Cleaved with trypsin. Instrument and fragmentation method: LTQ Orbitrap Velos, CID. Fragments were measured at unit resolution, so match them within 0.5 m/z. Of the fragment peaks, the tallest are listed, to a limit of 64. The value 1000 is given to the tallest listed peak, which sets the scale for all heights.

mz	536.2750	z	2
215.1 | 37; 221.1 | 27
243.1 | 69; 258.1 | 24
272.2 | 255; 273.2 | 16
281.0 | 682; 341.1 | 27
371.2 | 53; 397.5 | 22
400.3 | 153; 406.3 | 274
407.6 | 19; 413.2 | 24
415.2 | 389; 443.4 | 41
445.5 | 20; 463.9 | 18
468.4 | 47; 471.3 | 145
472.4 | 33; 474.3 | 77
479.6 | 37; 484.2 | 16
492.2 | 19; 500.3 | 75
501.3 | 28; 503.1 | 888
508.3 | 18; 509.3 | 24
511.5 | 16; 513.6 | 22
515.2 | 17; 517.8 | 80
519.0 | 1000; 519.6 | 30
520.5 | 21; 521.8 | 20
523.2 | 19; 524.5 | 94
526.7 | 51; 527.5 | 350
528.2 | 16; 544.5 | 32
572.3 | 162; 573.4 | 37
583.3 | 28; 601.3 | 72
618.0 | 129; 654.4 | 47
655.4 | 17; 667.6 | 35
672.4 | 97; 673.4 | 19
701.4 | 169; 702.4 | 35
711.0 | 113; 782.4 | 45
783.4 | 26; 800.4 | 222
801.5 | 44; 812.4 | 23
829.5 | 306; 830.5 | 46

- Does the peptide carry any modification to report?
  No, none to report.

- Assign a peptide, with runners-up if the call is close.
  LEQETAQPR (almost certain, 99%)

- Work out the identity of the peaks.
  215.1 a2; 243.1 b2; 272.2 y2; 371.2 b3; 400.3 y3; 406.3 y7-H2O++; 415.2 y7++; 471.3 y4; 472.4 y4 M+1; 500.3 b4; 501.3 b4 M+1; 527.5 parent-H2O++; 572.3 y5; 573.4 y5 M+1; 583.3 b5-H2O; 601.3 b5; 654.4 b6-H2O; 655.4 b6-H2O M+1; 672.4 b6; 673.4 b6 M+1; 701.4 y6; 702.4 y6 M+1; 782.4 b7-H2O; 800.4 b7; 801.5 b7 M+1; 812.4 y7-NH3; 829.5 y7; 830.5 y7 M+1